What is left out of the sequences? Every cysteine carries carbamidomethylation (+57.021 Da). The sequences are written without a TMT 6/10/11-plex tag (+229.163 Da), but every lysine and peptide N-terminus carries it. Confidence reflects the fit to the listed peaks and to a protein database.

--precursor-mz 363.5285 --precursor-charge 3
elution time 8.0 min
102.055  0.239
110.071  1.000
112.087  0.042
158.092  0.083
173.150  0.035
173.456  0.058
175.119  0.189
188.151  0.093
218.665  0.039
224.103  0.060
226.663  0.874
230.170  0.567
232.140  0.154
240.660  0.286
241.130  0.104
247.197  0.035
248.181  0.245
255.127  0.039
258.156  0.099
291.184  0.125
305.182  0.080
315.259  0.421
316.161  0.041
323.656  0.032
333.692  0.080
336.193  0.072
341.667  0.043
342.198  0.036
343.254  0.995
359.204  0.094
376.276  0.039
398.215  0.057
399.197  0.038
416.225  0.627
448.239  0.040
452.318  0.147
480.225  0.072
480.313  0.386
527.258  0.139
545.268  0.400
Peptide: LHEGTM[Oxidation]R, secure, 98%
Calculated mass: 1087.5647 Da
Error: -1.0 ppm
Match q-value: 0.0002
Organism: Homo sapiens
Peak identities: imm E at 102.06 | imm H at 110.07 | imm R-NH3 at 112.09 | y1-NH3 at 158.09 | y1 at 175.12 | whole tag at 230.17 | b2++ at 240.66 | y2-CH4SO at 258.16 | b3++ at 305.18 | a1 at 315.26 | b4++ at 333.69 | prec-CH4SO+++ at 342.20 | b1 at 343.25 | y3-CH4SO at 359.20 | y4-CH4SO at 416.23 | a2 at 452.32 | y4 at 480.23 | b2 at 480.31 | y5-CH4SO at 545.27

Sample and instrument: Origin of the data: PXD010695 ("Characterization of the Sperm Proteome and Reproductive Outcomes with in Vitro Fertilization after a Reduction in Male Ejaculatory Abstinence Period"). Derived from Homo sapiens. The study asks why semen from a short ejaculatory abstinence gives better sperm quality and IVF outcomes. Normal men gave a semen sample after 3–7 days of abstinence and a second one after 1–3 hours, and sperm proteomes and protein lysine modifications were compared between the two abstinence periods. Recorded for this sample: material: sperm from semen; clinical group: normal. Enzymatic digestion was performed using trypsin. Recorded with HCD fragmentation (instrument: Orbitrap Fusion).